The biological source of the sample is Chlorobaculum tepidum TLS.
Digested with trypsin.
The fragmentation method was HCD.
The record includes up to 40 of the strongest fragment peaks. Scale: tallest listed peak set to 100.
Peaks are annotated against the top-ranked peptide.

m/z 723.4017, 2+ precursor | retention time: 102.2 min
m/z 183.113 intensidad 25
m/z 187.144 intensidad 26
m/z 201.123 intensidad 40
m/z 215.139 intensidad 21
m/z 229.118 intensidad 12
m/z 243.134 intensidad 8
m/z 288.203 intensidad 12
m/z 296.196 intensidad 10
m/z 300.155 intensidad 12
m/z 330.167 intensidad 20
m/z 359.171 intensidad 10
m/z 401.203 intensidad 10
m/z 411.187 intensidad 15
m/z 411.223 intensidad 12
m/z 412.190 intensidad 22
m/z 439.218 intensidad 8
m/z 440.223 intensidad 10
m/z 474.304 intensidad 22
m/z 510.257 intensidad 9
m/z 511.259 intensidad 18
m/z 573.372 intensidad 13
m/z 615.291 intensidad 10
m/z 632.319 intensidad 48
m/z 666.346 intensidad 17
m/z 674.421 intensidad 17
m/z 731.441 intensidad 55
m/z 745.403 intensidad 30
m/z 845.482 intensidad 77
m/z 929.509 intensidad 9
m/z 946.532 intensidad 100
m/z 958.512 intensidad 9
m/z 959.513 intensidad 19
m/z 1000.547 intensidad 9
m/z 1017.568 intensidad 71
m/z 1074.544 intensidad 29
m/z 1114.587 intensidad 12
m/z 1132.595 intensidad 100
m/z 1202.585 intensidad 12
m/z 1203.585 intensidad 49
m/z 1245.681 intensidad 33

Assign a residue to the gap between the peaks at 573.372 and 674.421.
The peaks are 101.049 apart, matching threonine (T) with residue mass 101.048.

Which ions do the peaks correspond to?
183.113 = b2-H2O, 187.144 = int TL-CO, 201.123 = b2, 215.139 = int TL, 229.118 = int LD, 288.203 = y2, 296.196 = b3-H2O, 300.155 = int LDA, 330.167 = int TLD, 401.203 = int TLDA, 411.223 = b4-H2O, 474.304 = y4, 573.372 = y5, 674.421 = y6, 731.441 = y7, 845.482 = y8, 929.509 = y9-NH3, 946.532 = y9, 1000.547 = y10-NH3, 1017.568 = y10, 1114.587 = y11-H2O, 1132.595 = y11, 1245.681 = y12

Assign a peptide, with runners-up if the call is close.
1) VTLDATNGTVSVIR (almost certain, 99%)

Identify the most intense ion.
m/z 946.532 is labelled y9, which refers to the last 9 residues (TNGTVSVIR), charge 1+.